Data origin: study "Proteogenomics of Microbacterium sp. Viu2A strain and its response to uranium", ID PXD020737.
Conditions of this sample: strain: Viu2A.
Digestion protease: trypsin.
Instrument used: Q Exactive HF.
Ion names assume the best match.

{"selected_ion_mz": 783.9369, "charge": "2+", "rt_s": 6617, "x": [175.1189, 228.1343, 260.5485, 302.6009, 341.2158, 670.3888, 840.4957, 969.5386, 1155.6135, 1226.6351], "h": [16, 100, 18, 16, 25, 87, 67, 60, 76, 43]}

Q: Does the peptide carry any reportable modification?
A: No.

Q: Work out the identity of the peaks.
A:
y1: 175.12
b2: 228.13
b3: 341.22
y6: 670.39
y8: 840.50
y9: 969.54
y10: 1155.61

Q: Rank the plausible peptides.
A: LNLAWEGIPGIVER
Estimated probability: 99%